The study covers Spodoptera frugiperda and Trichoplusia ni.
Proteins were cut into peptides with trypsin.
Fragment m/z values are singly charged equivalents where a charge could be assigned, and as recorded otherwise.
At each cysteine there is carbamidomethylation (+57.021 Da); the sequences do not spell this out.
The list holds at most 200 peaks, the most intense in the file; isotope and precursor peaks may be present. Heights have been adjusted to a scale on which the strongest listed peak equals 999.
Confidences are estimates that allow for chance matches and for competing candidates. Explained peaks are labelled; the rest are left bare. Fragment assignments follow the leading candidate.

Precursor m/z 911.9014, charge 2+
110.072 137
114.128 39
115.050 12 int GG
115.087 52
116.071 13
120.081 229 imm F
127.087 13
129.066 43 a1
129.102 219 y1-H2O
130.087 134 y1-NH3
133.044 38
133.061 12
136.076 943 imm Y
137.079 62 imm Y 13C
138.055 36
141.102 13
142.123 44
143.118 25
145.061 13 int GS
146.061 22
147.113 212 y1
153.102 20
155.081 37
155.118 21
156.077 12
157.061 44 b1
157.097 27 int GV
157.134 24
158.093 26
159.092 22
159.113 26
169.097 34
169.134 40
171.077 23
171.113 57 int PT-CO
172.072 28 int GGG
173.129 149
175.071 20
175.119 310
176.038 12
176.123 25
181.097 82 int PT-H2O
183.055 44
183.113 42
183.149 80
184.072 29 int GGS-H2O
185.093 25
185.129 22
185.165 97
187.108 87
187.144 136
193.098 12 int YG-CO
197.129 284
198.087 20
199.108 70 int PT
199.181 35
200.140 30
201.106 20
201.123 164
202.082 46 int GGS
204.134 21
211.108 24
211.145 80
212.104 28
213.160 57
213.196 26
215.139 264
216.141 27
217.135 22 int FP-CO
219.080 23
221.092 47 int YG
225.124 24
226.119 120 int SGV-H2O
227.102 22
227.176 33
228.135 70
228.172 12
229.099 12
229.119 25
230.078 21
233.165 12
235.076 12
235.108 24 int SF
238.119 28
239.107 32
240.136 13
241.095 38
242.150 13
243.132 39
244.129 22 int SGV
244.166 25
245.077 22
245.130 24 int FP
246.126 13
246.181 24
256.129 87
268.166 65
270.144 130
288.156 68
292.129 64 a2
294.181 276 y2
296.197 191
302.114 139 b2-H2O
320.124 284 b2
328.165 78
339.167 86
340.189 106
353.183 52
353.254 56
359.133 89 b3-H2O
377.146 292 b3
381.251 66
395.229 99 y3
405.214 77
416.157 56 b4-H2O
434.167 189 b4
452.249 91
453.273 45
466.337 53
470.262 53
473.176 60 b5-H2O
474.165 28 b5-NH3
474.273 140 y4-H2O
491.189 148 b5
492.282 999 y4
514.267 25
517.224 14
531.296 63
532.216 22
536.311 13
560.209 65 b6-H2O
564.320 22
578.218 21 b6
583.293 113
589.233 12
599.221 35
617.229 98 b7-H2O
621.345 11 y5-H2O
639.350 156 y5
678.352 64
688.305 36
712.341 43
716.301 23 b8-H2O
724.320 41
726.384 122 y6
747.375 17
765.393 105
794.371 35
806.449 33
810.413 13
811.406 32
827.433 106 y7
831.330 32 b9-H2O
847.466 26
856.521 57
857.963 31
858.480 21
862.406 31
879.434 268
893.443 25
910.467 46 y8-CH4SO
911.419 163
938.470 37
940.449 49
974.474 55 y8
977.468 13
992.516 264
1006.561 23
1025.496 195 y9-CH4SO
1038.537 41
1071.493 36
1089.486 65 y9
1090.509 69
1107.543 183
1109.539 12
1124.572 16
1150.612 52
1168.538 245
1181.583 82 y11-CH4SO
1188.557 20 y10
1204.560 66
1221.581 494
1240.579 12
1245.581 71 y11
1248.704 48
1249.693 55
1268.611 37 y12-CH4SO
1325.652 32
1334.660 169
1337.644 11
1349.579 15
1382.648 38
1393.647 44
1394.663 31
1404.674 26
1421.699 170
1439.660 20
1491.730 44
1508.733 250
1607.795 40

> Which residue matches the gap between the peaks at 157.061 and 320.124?
The distance between the peaks is 163.063, which fits the residue mass of tyrosine (Y), 163.063.

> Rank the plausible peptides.
[Formyl]-QYGGGSGVDM[Oxidation]TSFPTFK
Confidence: 90%

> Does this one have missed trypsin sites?
Zero.

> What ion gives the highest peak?
Identity of m/z 492.282: y4 - the last 4 residues (PTFK), charge 1+.